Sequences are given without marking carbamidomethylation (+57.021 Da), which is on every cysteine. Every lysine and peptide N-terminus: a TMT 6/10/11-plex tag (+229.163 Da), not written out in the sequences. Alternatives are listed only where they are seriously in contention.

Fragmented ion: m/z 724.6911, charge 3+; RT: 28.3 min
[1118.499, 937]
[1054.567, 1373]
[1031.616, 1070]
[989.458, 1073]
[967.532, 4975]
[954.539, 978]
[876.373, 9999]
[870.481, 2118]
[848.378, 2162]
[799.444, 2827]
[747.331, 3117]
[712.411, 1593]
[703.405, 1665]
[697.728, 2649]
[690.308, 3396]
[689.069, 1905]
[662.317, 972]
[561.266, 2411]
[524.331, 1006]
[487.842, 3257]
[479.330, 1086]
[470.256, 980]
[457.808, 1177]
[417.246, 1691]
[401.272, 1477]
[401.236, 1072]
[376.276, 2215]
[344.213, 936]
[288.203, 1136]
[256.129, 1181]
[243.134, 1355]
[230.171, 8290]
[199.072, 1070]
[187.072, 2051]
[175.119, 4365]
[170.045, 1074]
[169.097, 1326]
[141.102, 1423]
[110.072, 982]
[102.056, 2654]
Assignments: 175.119 = y1; 288.203 = y2; 524.331 = y4; 712.411 = y6; 799.444 = y7; 870.481 = y8; 967.532 = y9; 1054.567 = y10; 344.213 = b1; 401.236 = b2; 561.266 = b3; 690.308 = b4; 747.331 = b5; 876.373 = b6; 989.458 = b7; 1118.499 = b8; 662.317 = a4; 848.378 = a6; 141.102 = internal-PA-CO; 169.097 = internal-PA; 187.072 = internal-EG; 243.134 = internal-EI; 256.129 = internal-SPA; 102.056 = imm E; 110.072 = imm H; 230.171 = whole tag
Likeliest peptide: NGCEGEIESPASSTHVLR
Match probability: 0.99
Precursor error: +1.6 ppm
Matched intensity: 74%
Backbone bonds with an ion: 15 of 17
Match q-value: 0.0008
Organism: Mus musculus

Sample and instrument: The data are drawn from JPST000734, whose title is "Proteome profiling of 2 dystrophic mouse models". This sample is of Mus musculus origin. The proteins were cleaved with trypsin. Instrument and fragmentation method: Q Exactive, HCD.